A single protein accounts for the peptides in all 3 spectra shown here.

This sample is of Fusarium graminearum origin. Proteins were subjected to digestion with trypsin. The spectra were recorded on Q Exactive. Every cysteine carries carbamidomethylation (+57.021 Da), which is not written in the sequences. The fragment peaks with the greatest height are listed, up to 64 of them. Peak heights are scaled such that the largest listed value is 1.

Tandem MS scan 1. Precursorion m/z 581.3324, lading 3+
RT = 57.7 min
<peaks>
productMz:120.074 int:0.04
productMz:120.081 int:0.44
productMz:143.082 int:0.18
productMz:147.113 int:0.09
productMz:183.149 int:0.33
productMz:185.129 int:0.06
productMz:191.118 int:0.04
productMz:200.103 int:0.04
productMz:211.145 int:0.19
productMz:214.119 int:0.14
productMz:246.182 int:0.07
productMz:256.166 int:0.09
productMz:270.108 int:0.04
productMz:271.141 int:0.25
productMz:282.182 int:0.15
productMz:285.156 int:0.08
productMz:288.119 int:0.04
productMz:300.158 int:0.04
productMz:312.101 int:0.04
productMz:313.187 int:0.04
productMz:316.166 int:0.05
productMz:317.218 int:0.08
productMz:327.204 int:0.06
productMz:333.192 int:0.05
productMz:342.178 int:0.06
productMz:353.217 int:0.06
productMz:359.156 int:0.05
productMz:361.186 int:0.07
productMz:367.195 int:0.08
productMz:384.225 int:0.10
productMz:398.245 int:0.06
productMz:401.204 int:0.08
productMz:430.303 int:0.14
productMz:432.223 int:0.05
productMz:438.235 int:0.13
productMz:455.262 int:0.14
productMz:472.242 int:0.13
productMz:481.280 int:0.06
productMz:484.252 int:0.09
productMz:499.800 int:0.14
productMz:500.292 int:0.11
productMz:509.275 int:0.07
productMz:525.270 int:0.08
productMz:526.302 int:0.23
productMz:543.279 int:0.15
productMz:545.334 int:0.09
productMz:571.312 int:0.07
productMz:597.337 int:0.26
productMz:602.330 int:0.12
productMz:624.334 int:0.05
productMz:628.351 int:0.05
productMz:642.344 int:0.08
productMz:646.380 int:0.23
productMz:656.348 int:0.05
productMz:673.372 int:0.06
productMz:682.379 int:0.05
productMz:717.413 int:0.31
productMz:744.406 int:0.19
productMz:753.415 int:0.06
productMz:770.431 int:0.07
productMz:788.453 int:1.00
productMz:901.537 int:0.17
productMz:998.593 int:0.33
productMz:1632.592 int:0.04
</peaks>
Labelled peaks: imm F = 120.08 | b2 = 143.08 | y1 = 147.11 | int. PI-CO = 183.15 | int. IA = 185.13 | int. AQ = 200.10 | int. PI = 211.15 | int. AAA = 214.12 | y2 = 246.18 | int. IAA = 256.17 | int. ATD-H2O = 270.11 | b3 = 271.14 | int. PIA = 282.18 | int. ATD = 288.12 | int. DLA = 300.16 | int. AQI = 313.19 | int. AFP = 316.17 | y3 = 317.22 | int. IAAA = 327.20 | int. PIAA = 353.22 | int. AATD = 359.16 | int. AAAF = 361.19 | b4-NH3 = 367.20 | b4 = 384.23 | int. ATDL = 401.20 | y4 = 430.30 | b5-NH3 = 438.24 | b5 = 455.26 | y10++ = 499.80 | b6-NH3 = 509.28 | b6 = 526.30 | y5 = 545.33 | b7 = 597.34 | y6 = 646.38 | y7 = 717.41 | b8 = 744.41 | y8 = 788.45 | y9 = 901.54 | y10 = 998.59
Possible peptides: {"AAQIAAAFPIAATDLAVK": "almost certain"}

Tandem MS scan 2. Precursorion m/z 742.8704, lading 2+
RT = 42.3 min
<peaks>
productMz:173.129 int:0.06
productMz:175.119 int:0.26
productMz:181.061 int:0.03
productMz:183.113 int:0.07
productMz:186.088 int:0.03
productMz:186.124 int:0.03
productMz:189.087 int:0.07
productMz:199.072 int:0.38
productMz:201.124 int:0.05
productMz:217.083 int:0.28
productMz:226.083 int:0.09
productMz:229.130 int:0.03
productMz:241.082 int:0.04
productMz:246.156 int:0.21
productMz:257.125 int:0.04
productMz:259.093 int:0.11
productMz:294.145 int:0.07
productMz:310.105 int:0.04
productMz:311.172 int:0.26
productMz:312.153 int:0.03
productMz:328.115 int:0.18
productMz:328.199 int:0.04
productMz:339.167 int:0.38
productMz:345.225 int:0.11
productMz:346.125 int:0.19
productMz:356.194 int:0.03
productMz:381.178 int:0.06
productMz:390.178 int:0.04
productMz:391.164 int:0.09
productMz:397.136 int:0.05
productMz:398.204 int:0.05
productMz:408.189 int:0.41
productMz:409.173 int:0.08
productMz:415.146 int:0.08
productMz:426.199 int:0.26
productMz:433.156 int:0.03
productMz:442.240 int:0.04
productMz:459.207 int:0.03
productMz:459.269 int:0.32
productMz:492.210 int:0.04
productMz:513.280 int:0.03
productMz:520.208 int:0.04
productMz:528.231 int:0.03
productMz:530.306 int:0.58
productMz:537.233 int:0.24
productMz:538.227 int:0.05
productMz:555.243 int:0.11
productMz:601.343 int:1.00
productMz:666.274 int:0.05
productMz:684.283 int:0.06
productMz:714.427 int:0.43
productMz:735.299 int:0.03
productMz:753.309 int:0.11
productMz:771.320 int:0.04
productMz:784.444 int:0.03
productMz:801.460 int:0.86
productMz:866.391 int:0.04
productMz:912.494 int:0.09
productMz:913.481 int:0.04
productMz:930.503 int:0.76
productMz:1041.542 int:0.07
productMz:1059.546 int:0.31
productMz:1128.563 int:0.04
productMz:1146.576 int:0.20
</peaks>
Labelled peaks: int. LS-CO = 173.13 | y1 = 175.12 | int. LS-H2O = 183.11 | int. AN = 186.09 | int. SE-CO = 189.09 | int. SE-H2O = 199.07 | int. LS = 201.12 | int. SE = 217.08 | b2 = 226.08 | y2-NH3 = 229.13 | int. EE-H2O = 241.08 | y2 = 246.16 | int. AAN = 257.13 | int. EE = 259.09 | a3 = 311.17 | int. SEE-H2O = 328.12 | y3-NH3 = 328.20 | b3 = 339.17 | y3 = 345.23 | int. SEE = 346.13 | int. AANV = 356.19 | a4 = 398.20 | b4-H2O = 408.19 | b4-NH3 = 409.17 | b4 = 426.20 | int. SEES = 433.16 | y4-NH3 = 442.24 | int. LSEE = 459.21 | y4 = 459.27 | y5-NH3 = 513.28 | y5 = 530.31 | b5-H2O = 537.23 | b5 = 555.24 | y6 = 601.34 | b6-H2O = 666.27 | b6 = 684.28 | y7 = 714.43 | b7-H2O = 753.31 | b7 = 771.32 | y8 = 801.46 | b8-H2O = 866.39 | y9-H2O = 912.49 | y9-NH3 = 913.48 | y9 = 930.50 | y10-H2O = 1041.54 | y10 = 1059.55 | y11-H2O = 1128.56 | y11 = 1146.58
Possible peptides: {"[-17.0265]-QNLSEESLAANVAR": "almost certain"}

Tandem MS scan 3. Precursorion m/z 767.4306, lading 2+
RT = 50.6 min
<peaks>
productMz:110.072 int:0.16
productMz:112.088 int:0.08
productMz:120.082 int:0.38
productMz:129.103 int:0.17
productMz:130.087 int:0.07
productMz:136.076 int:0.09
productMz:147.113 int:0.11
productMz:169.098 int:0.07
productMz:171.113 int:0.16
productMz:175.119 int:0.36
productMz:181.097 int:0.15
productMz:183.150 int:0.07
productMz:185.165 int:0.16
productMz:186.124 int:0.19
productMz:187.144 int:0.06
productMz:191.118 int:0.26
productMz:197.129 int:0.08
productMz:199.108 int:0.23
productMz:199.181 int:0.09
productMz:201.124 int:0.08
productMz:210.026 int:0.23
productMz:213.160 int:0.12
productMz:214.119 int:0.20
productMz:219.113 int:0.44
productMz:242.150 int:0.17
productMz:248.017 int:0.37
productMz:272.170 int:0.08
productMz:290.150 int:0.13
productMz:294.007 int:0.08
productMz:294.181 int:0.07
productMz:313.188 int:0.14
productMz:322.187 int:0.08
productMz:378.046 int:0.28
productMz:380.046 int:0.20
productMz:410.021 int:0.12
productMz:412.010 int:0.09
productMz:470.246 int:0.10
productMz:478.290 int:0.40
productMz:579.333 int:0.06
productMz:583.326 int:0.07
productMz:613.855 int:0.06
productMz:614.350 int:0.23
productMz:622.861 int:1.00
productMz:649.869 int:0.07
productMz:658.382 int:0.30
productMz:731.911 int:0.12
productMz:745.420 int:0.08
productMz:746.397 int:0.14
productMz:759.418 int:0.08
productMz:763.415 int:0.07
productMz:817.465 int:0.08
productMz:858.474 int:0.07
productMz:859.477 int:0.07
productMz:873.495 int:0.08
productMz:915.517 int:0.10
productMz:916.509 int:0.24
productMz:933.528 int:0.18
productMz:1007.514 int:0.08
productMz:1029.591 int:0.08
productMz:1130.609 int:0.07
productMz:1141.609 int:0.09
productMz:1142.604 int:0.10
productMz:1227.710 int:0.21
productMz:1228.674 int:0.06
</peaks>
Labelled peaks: imm R-NH3 = 112.09 | imm F = 120.08 | int. AP = 169.10 | int. IG = 171.11 | y1 = 175.12 | int. PT-H2O = 181.10 | a2 = 191.12 | int. PT = 199.11 | b2 = 219.11 | int. GIA = 242.15 | b3 = 290.15 | b5-H2O = 470.25 | y3 = 478.29 | b6-H2O = 583.33 | y11-H2O++ = 613.86 | y11-NH3++ = 614.35 | y11++ = 622.86 | y12-NH3++ = 649.87 | y12++ = 658.38 | y13++ = 731.91 | y6-NH3 = 746.40 | y6 = 763.42 | y7-NH3 = 859.48 | y8-H2O = 915.52 | y8-NH3 = 916.51 | y8 = 933.53 | y9-NH3 = 1029.59
Possible peptides: {"AFAPTIGIAVDFRR": "almost certain"}

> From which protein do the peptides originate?
60S ribosomal protein L13 (FUG_LOCUS832, A0A2H3FQL3, Gibberella zeae).

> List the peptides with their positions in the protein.
AFAPTIGIAVDFRR (88-101), QNLSEESLAANVAR (102-115), AAQIAAAFPIAATDLAVK (148-165).

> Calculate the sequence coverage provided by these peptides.
46 of its 212 residues (22%).